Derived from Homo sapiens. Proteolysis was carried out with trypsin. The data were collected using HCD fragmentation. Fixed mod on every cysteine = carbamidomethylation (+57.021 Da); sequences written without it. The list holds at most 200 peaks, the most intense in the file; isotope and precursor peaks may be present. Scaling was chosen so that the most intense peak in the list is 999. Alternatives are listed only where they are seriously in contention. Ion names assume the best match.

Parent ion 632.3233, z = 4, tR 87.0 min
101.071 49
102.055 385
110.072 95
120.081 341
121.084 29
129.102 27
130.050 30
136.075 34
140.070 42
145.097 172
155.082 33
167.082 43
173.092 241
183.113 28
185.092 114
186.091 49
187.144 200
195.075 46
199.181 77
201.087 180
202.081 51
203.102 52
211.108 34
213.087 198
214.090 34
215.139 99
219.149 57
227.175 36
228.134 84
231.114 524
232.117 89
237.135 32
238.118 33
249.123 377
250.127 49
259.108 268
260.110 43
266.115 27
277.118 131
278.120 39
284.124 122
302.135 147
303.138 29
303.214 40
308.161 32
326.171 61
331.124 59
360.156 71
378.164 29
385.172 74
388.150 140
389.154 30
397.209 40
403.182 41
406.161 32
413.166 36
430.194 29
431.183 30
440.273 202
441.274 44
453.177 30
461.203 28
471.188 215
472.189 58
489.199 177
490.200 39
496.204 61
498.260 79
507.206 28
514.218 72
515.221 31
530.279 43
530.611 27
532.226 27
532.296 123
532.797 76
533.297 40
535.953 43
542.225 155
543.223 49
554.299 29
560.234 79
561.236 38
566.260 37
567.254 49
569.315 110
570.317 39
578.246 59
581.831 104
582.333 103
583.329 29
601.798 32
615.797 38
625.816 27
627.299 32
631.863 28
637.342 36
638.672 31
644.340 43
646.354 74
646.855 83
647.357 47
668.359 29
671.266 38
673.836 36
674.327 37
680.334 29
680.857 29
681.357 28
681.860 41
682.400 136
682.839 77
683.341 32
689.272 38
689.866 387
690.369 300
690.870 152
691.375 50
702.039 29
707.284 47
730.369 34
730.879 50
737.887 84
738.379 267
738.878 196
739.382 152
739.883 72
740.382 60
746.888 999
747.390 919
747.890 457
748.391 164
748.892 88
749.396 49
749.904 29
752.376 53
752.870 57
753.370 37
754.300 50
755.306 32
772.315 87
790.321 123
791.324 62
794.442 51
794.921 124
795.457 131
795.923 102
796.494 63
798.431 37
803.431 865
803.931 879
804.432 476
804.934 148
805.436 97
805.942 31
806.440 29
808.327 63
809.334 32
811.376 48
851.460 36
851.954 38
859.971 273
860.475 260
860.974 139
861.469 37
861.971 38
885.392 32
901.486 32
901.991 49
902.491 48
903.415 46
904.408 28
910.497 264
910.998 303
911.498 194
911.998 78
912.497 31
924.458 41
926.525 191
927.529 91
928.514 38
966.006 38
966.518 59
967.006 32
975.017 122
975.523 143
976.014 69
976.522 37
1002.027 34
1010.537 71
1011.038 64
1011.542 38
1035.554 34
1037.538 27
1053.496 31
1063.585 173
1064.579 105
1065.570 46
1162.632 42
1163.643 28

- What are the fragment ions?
  y12^2 (746.888), y12^2 M+1 (747.390), y13^2 M+1 (803.931), y13^2 (803.431), y13^2 M+2 (804.432), y12^2 M+2 (747.890), y11^2 (689.866), a1 (102.055), a2 (249.123), Imm-F (120.081), y15^2 M+1 (910.998), y11^2 M+1 (690.369), y14^2 (859.971), b2-H2O (259.108), y12-NH3^2 (738.379), y15^2 (910.497), y14^2 M+1 (860.475), internal TA (173.092), y3 (440.273), internal TL-CO (187.144), y12-NH3^2 M+1 (738.878), y15^2 M+2 (911.498), y7 (926.525), internal AE (201.087), b4-H2O (489.199), y8 (1063.585), internal TA-CO (145.097), y12^2 M+3 (748.391), y11^2 M+2 (690.870), y12-NH3^2 M+2 (739.382), y13^2 M+3 (804.934), internal ETA (302.135), y16^2 M+1 (975.523), b3-H2O (388.150), y14^2 M+2 (860.974), y5 (682.400), b2 (277.118), y13-NH3^2 (794.921), y8^2 (532.296), b7-H2O (790.321), internal ETA-H2O (284.124), y16^2 (975.017), y4 (569.315), y8 M+1 (1064.579), y9^2 (581.831), y9^2 M+1 (582.333), internal TL (215.139), Imm-H (110.072), y7 M+1 (927.529), y12-H2O^2 (737.887), internal LN (228.134), y10^2 M+1 (646.855), y12^3 (498.260), b5-H2O (560.234), y15^2 M+3 (911.998), internal LL-CO (199.181), y8^2 M+1 (532.797), y10^2 (646.354), y12-NH3^2 M+3 (739.883), y17^2 (1010.537), y17^2 M+1 (1011.038), b7-H2O M+1 (791.324), b5 (578.246), internal NSE (331.124), internal NS (202.081), y11^2 M+3 (691.375), y15-NH3^2 (901.991), a2 M+1 (250.127), y15-NH3^2 M+1 (902.491), b6 (707.284), y10^2 M+2 (647.357), b8-H2O (903.415), y3 M+1 (441.274), y13^3 (535.953), b2-H2O M+1 (260.110), internal TAET (403.182), y11-H2O^2 M+2 (681.860), y2 (303.214), y8^2 M+2 (533.297), b2 M+1 (278.120), y4 M+1 (570.317), b4-H2O M+1 (490.200), y17^2 M+2 (1011.542), b6-H2O (689.272), y16-H2O^2 (966.006), y14-NH3^2 M+1 (851.954), b5-H2O M+1 (561.236), y14^2 M+3 (861.469), y10-H2O^2 (637.342), y14-NH3^2 (851.460), internal LL (227.175), y17-NH3^2 (1002.027), internal TA-H2O (155.082), y15-H2O^2 (901.486), internal VH (237.135), b3 (406.161), b3-H2O M+1 (389.154), y11-H2O^2 (680.857), Imm-F M+1 (121.084), a3 (378.164), internal ETA M+1 (303.138), internal NSEV (430.194), b4 (507.206), y11-H2O^2 M+1 (681.357), y1-H2O (129.102)

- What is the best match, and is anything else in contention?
  EFETAETLLNSEVHMLLEHRK
ID confidence: 99%

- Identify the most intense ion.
  What appears at m/z 746.888 is y12^2, namely the last 12 residues (NSEVHMLLEHRK), charge 2+.